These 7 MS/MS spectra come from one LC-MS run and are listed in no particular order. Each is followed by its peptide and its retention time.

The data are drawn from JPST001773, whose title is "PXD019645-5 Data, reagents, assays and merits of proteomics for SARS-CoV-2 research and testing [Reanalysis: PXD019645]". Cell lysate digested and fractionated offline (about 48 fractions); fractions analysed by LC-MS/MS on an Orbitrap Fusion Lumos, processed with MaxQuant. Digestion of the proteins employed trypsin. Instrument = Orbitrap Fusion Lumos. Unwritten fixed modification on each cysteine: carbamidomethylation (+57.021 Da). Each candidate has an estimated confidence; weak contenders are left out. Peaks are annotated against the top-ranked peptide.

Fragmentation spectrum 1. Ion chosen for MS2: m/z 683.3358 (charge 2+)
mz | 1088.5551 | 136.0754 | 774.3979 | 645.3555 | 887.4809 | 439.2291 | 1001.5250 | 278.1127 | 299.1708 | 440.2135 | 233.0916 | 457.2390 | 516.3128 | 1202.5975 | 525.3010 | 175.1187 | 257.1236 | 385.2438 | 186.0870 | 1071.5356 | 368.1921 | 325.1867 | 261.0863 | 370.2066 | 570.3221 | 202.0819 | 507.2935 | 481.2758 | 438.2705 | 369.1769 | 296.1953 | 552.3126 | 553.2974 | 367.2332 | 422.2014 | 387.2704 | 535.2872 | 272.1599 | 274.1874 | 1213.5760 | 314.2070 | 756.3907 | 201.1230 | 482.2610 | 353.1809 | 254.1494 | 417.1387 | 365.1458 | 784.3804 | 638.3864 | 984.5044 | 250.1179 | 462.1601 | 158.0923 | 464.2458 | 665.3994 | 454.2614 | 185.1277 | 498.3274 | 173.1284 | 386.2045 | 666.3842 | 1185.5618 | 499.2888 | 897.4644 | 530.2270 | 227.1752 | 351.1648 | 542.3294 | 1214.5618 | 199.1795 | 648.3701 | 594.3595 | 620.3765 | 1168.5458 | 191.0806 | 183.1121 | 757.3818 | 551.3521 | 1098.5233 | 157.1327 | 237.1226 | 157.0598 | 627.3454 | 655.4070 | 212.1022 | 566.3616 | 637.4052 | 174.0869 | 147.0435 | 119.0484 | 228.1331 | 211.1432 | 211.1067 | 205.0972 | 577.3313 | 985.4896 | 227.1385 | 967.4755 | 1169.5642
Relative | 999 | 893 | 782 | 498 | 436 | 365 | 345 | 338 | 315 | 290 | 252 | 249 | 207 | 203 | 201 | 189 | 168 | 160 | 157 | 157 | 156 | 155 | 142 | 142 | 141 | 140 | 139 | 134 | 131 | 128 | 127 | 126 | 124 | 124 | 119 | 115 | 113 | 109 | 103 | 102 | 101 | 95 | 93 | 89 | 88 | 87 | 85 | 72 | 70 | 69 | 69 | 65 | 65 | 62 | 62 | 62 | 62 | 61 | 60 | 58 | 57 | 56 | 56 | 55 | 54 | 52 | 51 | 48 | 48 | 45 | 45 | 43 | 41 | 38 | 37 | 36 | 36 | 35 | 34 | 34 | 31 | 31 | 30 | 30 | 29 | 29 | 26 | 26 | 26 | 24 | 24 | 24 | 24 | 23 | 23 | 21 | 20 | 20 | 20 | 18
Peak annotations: 175.1187 y1, 274.1874 y2, 387.2704 y3, 516.3128 y4, 645.3555 y5, 774.3979 y6, 887.4809 y7, 1001.5250 y8, 1088.5551 y9, 1202.5975 y10, 278.1127 b2, 365.1458 b3, 158.0923 y1-NH3, 499.2888 y4-NH3, 627.3454 y5-H2O, 756.3907 y6-H2O, 984.5044 y8-NH3, 1071.5356 y9-NH3, 1185.5618 y10-NH3, 261.0863 b2-NH3, 462.1601 b4-NH3, 250.1179 a2, 174.0869 int. NS-CO, 202.0819 int. NS, 228.1331 int. NL, 136.0754 immonium Y
Interpretation: YNSNLEEEIVR (almost certain)
tR = 9.2 min

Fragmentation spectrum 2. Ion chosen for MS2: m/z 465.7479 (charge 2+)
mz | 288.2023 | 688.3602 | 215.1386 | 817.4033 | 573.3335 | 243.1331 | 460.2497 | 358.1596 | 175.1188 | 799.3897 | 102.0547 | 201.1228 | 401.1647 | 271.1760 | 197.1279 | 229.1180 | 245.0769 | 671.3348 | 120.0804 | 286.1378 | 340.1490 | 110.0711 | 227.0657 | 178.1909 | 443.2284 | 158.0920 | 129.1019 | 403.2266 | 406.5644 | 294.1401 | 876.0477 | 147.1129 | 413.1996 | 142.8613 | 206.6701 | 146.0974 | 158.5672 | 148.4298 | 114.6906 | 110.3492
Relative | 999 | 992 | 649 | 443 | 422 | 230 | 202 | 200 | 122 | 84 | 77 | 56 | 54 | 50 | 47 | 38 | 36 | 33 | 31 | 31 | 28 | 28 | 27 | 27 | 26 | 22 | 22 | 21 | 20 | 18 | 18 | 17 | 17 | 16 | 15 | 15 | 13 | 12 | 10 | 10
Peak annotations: 175.1188 y1, 288.2023 y2, 403.2266 y3, 460.2497 y4, 573.3335 y5, 688.3602 y6, 817.4033 y7, 243.1331 b2, 358.1596 b3, 158.0920 y1-NH3, 271.1760 y2-NH3, 443.2284 y4-NH3, 671.3348 y6-NH3, 799.3897 y7-H2O, 340.1490 b3-H2O, 215.1386 a2, 201.1228 int. DL-CO, 227.0657 int. ED-H2O, 229.1180 int. DL, 245.0769 int. ED, 286.1378 int. DLG, 401.1647 int. DLGD, 102.0547 immonium E
Interpretation: LEDLGDLR (almost certain)
tR = 8.8 min

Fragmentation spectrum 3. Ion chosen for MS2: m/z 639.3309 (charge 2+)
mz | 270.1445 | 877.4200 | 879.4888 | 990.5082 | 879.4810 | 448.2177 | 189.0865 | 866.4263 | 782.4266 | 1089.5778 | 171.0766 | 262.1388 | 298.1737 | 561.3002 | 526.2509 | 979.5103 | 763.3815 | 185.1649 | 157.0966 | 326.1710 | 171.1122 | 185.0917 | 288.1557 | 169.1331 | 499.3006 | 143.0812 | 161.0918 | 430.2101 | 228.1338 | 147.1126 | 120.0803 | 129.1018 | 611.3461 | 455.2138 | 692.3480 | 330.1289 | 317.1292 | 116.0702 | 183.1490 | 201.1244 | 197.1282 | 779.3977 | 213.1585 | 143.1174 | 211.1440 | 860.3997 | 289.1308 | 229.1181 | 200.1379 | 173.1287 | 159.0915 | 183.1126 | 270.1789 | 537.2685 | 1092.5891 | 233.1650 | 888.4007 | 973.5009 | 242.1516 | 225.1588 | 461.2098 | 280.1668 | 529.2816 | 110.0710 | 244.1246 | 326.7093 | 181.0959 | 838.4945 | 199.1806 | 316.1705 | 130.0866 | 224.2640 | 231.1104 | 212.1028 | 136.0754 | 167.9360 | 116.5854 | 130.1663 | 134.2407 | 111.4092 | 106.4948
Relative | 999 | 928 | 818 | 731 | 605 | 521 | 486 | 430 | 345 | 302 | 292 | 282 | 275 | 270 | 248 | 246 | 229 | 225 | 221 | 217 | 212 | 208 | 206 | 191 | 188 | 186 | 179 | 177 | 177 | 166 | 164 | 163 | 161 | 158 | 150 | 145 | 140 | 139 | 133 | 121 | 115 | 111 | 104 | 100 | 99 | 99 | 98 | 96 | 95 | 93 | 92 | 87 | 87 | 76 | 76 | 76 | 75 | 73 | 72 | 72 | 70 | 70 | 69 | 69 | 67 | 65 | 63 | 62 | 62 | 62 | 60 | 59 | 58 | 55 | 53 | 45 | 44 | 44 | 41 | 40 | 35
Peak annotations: 147.1126 y1, 262.1388 y2, 448.2177 y3, 561.3002 y4, 692.3480 y5, 763.3815 y6, 877.4200 y7, 990.5082 y8, 1089.5778 y9, 189.0865 b2, 288.1557 b3, 129.1018 y1-H2O, 130.0866 y1-NH3, 244.1246 y2-H2O, 430.2101 y3-H2O, 860.3997 y7-NH3, 171.0766 b2-H2O, 270.1445 b3-H2O, 161.0918 a2, 173.1287 int. TV-CO, 183.1126 int. TV-H2O, 185.1649 int. VI-CO, 200.1379 int. IN-CO, 201.1244 int. TV, 213.1585 int. VI, 228.1338 int. IN, 316.1705 int. AML, 317.1292 int. NAM, 159.0915 immonium W
Interpretation: STVINAMLWDK (almost certain)
tR = 12.4 min

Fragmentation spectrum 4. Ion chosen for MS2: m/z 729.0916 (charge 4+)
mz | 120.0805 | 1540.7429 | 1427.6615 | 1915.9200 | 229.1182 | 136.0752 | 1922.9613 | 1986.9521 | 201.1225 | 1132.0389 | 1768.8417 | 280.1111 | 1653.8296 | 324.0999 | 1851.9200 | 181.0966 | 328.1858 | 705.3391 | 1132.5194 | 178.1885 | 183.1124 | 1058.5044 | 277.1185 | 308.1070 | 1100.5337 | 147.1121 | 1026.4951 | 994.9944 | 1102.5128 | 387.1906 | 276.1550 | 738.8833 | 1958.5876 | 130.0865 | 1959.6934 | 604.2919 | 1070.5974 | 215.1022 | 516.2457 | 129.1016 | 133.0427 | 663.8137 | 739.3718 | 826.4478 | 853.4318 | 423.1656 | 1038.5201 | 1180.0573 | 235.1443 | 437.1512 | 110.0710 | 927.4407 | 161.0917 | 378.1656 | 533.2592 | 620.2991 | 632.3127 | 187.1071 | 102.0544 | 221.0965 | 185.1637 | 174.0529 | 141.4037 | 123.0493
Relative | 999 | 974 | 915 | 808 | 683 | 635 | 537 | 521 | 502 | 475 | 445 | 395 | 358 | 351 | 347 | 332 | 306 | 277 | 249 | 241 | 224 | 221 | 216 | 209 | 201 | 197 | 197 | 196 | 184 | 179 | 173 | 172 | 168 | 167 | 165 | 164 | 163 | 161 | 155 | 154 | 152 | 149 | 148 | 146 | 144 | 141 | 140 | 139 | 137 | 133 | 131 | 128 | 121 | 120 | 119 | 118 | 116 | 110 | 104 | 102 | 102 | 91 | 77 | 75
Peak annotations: 147.1121 y1, 276.1550 y2, 533.2592 y4, 604.2919 y5, 705.3391 y6, 1102.5128 y9, 620.2991 y10^2, 663.8137 y11^2, 1427.6615 y12, 1540.7429 y13, 1653.8296 y14, 1768.8417 y15, 1915.9200 y16, 1986.9521 y17, 1058.5044 y18^2, 1132.0389 y19^2, 229.1182 b2, 328.1858 b3, 129.1016 y1-H2O, 130.0865 y1-NH3, 387.1906 y3-H2O, 1038.5201 y9-CH4SO, 1851.9200 y16-CH4SO, 1922.9613 y17-CH4SO, 201.1225 a2, 187.1071 int. DV-CO, 215.1022 int. DV, 277.1185 int. FE, 280.1111 int. CF-CO, 308.1070 int. CF, 324.0999 int. YC, 378.1656 int. DVY, 437.1512 int. CFE, 102.0544 immonium E, 110.0710 immonium H, 120.0805 immonium F, 133.0427 immonium C(cam), 136.0752 immonium Y
Interpretation: LDVYCFEAFDLLTSHHM[Oxidation]LTAQEEK (almost certain)
tR = 14.1 min

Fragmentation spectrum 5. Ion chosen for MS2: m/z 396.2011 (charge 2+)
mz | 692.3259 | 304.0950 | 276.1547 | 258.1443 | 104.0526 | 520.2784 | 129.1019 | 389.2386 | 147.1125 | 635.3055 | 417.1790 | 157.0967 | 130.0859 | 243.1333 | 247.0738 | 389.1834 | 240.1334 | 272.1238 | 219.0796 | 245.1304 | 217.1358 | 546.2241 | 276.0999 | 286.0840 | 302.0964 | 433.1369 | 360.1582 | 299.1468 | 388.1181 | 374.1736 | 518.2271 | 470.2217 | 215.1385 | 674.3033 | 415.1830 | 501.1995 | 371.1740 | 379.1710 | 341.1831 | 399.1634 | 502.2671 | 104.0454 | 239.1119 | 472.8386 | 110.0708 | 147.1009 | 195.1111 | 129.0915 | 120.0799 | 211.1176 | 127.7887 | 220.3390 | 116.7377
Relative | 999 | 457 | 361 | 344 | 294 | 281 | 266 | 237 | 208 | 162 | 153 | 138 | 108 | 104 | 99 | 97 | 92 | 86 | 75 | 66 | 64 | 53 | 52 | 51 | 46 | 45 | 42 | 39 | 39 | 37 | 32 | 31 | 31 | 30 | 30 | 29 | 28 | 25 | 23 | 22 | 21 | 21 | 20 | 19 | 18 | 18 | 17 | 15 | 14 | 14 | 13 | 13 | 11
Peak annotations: 147.1125 y1, 276.1547 y2, 389.2386 y3, 520.2784 y4, 635.3055 y5, 692.3259 y6, 157.0967 b2, 272.1238 b3, 130.0859 y1-NH3, 258.1443 y2-H2O, 502.2671 y4-H2O, 129.1019 a2, 215.1385 int. LE-CO, 217.1358 int. ML-CO, 219.0796 int. DM-CO, 243.1333 int. LE, 245.1304 int. ML, 247.0738 int. DM, 304.0950 int. GDM, 360.1582 int. DML, 374.1736 int. MLE, 417.1790 int. GDML, 104.0526 immonium M
Interpretation: VGDMLEK (almost certain)
tR = 5.4 min

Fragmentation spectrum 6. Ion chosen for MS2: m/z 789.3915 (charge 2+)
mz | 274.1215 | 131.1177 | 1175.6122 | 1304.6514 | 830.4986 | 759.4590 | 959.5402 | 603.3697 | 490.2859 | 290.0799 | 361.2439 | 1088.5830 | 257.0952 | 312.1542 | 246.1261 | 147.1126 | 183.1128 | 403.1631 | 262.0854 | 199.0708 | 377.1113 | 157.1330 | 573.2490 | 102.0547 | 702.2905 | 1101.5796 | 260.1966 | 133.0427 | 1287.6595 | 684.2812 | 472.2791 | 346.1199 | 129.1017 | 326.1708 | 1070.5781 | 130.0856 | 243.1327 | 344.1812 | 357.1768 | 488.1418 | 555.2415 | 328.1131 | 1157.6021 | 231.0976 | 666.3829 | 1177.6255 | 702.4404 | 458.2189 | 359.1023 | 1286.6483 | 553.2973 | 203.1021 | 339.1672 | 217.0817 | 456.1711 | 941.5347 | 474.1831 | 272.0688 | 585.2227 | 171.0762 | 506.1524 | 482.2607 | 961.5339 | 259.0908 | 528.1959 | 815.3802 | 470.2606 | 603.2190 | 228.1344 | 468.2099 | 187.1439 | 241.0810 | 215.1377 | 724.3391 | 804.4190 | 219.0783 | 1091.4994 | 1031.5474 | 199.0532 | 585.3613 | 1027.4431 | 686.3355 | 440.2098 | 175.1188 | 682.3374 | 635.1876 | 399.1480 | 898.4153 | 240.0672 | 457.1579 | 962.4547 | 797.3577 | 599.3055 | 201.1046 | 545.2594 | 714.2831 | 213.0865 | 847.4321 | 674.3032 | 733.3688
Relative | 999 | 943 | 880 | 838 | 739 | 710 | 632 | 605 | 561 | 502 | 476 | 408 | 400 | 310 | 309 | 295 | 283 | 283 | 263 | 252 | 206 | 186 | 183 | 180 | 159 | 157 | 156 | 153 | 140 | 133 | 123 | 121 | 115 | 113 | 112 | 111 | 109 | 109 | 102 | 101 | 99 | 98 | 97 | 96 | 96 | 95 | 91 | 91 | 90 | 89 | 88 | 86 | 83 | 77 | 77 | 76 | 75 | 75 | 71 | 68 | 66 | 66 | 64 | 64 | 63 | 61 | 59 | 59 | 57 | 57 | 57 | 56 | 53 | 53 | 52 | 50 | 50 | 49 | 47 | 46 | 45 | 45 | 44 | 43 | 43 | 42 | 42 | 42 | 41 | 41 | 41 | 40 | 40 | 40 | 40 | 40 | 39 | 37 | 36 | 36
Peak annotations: 147.1126 y1, 260.1966 y2, 361.2439 y3, 490.2859 y4, 603.3697 y5, 702.4404 y6, 759.4590 y7, 830.4986 y8, 959.5402 y9, 1088.5830 y10, 1175.6122 y11, 1304.6514 y12, 274.1215 b2, 403.1631 b3, 129.1017 y1-H2O, 130.0856 y1-NH3, 472.2791 y4-H2O, 585.3613 y5-H2O, 941.5347 y9-H2O, 1070.5781 y10-H2O, 1157.6021 y11-H2O, 1286.6483 y12-H2O, 724.3391 y13-NH3^2, 246.1261 a2, 187.1439 int. TI-CO, 199.0708 int. ES-H2O, 203.1021 int. ET-CO, 213.0865 int. ET-H2O, 215.1377 int. TI, 217.0817 int. ES, 228.1344 int. AGV, 231.0976 int. ET, 241.0810 int. EE-H2O, 243.1327 int. IE, 259.0908 int. EE, 262.0854 int. CE-CO, 272.0688 int. CE-H2O, 290.0799 int. CE, 326.1708 int. IET-H2O, 344.1812 int. IET, 357.1768 int. EAGV, 359.1023 int. CES-H2O, 377.1113 int. CES, 506.1524 int. CESE, 102.0547 immonium E, 133.0427 immonium C(cam), 1287.6595 y12-H2O M+1
Interpretation: LCESEEAGVIETIK (almost certain)
tR = 10.0 min

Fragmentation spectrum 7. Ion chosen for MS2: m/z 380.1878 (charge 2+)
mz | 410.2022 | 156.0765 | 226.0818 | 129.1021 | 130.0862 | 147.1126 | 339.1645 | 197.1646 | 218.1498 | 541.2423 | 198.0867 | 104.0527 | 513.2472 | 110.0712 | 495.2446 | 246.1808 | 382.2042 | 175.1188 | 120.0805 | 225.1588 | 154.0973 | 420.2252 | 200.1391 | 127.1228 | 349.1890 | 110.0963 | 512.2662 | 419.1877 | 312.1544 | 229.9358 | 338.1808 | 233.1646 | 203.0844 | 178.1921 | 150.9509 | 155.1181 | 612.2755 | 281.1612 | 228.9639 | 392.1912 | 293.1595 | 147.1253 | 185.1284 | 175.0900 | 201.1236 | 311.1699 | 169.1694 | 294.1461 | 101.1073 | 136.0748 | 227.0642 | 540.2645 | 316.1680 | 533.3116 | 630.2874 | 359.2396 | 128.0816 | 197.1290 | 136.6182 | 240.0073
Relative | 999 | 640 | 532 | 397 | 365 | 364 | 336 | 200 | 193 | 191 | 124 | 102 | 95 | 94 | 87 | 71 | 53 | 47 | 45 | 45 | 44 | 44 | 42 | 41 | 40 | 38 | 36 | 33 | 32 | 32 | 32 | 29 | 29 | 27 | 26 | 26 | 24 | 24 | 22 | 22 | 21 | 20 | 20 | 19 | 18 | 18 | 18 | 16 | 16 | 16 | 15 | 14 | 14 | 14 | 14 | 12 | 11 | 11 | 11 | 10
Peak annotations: 147.1126 y1, 218.1498 y2, 349.1890 y3, 420.2252 y4, 533.3116 y5, 227.0642 b2, 129.1021 y1-H2O, 130.0862 y1-NH3, 200.1391 y2-H2O, 201.1236 y2-NH3, 312.1544 a3, 316.1680 int. IAM, 101.1073 immonium K, 104.0527 immonium M
Interpretation: [Gln->pyro-Glu]-QDIAMAK (almost certain)
tR = 4.2 min